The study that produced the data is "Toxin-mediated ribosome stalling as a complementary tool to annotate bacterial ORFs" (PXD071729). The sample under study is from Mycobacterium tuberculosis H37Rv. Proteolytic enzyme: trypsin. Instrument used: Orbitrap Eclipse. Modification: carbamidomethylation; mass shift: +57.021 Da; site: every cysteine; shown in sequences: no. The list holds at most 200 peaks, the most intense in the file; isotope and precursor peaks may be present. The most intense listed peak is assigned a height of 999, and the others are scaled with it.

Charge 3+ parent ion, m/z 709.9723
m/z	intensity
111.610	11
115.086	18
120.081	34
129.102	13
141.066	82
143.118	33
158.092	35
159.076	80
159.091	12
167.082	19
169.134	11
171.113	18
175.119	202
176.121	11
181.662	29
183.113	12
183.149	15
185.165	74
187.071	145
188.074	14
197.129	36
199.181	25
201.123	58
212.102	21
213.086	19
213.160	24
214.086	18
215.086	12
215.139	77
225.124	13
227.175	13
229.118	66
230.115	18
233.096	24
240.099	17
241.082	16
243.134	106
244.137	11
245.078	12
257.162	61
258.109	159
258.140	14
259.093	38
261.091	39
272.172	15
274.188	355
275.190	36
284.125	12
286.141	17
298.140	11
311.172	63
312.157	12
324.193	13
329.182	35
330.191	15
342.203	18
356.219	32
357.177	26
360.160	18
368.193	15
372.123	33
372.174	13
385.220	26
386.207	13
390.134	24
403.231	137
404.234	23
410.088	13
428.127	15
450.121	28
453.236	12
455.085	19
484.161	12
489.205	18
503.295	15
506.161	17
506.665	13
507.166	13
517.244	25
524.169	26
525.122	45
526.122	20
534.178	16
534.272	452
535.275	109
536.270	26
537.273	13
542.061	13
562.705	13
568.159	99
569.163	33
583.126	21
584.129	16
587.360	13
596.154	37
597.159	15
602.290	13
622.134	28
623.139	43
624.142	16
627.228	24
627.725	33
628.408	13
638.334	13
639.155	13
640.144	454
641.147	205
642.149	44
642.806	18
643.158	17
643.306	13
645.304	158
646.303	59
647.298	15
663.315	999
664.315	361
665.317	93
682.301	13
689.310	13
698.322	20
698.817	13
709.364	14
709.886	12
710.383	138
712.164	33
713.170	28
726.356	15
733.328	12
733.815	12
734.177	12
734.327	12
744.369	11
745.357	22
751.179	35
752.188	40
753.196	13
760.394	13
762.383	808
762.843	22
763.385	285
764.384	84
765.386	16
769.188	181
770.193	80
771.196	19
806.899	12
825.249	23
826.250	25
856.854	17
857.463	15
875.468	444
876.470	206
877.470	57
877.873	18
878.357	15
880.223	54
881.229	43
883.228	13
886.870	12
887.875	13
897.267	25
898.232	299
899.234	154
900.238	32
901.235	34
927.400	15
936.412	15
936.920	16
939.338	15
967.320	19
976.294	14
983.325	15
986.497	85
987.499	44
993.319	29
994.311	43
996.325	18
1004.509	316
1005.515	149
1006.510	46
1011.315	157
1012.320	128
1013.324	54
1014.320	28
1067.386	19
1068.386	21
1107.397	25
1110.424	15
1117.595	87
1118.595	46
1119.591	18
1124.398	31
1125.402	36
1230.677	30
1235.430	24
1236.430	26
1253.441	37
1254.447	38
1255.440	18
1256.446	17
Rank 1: ADAVDDEELLELVEMEVR, carrying an iron(III) ion in place of three protons (+52.911 Da) at an undetermined site
Assignment confidence: 90%
Alternative assignments: none in contention
Neutral mass: 2126.895 Da
Explained peaks: y1 +R at 175.12, y2 +V at 274.19, y3 +E at 403.23, y4 +M at 534.27, y5 +E at 663.32, y6 +V at 762.38, y7 +L at 875.47, y8 +E at 1004.51, y9 +L at 1117.60, y10 +L at 1230.68, b2 +AD at 187.07, b3 +A at 258.11, b4 +V at 357.18, b5 +D[+52.9115] at 525.12, b6 +D at 640.14, b7 +E at 769.19, b8 +E at 898.23, b9 +L at 1011.32, b10 +L at 1124.40, b11 +E at 1253.44, y1-NH3 at 158.09, y2-NH3 at 257.16, y3-H2O at 385.22, y3-NH3 at 386.21, y4-NH3 at 517.24, y5-H2O at 645.30, y6-H2O at 744.37, y6-NH3 at 745.36, y7-H2O at 857.46, y8-H2O at 986.50, b3-H2O at 240.10, b6-H2O at 622.13, b7-H2O at 751.18, b8-H2O at 880.22, b11-H2O at 1235.43, a2 at 159.08, a3 at 230.12, a4 at 329.18, a9 at 983.33, internal-AV-CO at 143.12, internal-AV at 171.11, internal-LV-CO at 185.17, internal-LL-CO at 199.18, internal-VE-CO at 201.12, internal-LV at 213.16, internal-EL-CO at 215.14, internal-EL-H2O at 225.12, internal-LL at 227.18, internal-VE at 229.12, internal-EM-CO at 233.10, internal-EE-H2O at 241.08, internal-EL at 243.13, internal-DE at 245.08, internal-EE at 259.09, internal-EM at 261.09, internal-DAV at 286.14, internal-ELV-H2O at 324.19, internal-ELV at 342.20, internal-ELL at 356.22, internal-VEM at 360.16, internal-EME-H2O at 372.12, internal-EME at 390.13, internal-VEME at 489.21, internal-D[+52.9115]DEE at 542.06, y1 isotope at 176.12, b2 isotope at 188.07, internal-EL isotope at 244.14, y2 isotope at 275.19, y3 isotope at 404.23, b5 isotope at 526.12, y4 isotope at 535.28, b6 isotope at 641.15, b6 2nd isotope at 642.15, b6 3rd isotope at 643.16, y5-H2O isotope at 646.30, y5 isotope at 664.32, y5 2nd isotope at 665.32, y6 isotope at 763.39, y6 2nd isotope at 764.38, y6 3rd isotope at 765.39, b7 isotope at 770.19, b7 2nd isotope at 771.20, y7 isotope at 876.47, y7 2nd isotope at 877.47, b8-H2O isotope at 881.23, b8 isotope at 899.23, b8 2nd isotope at 900.24, b8 3rd isotope at 901.24, y8-H2O isotope at 987.50, y8 isotope at 1005.52, y8 2nd isotope at 1006.51, b9 isotope at 1012.32, b9 2nd isotope at 1013.32, b9 3rd isotope at 1014.32, y9 isotope at 1118.60, y9 2nd isotope at 1119.59, b10 isotope at 1125.40, b11-H2O isotope at 1236.43, b11 isotope at 1254.45, b11 2nd isotope at 1255.44, b11 3rd isotope at 1256.45